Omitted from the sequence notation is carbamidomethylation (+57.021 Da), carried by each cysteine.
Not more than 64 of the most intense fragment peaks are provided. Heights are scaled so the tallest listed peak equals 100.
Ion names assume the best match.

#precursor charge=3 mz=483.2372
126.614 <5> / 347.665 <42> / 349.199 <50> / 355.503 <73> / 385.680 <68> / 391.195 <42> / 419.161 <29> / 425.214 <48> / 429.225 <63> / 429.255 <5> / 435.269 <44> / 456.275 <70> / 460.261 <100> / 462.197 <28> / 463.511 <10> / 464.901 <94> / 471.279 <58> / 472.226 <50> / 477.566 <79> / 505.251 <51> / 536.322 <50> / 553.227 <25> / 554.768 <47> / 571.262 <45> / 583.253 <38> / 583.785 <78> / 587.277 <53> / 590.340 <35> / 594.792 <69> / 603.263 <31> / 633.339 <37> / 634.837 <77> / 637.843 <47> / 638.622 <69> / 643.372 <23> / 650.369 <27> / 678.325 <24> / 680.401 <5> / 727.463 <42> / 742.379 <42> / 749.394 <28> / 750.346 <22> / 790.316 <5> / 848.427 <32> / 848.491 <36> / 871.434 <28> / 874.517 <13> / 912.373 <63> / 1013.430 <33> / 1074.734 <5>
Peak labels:
y3+ +FLR: 435.269
y4+ +T: 536.322
y5+ +N: 650.369
b6+: 583.253
b9+ +NTN: 912.373
b10+ +T: 1013.430
y5-NH3+: 633.339
y7-NH3+: 848.427
precursor-NH3+++: 477.566
Leading candidate: ASSHAENTNTFLR - 0.75; something else - 0.25
Measured neutral mass: 1446.690 Da

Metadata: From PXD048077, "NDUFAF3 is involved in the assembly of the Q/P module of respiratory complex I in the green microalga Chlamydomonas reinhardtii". Taxon: Chlamydomonas reinhardtii. Recorded for this sample: material: purified mitochondria; extract: immunoprecipitation eluate. Peptides were generated by digestion with trypsin. The peptides were measured on Q Exactive.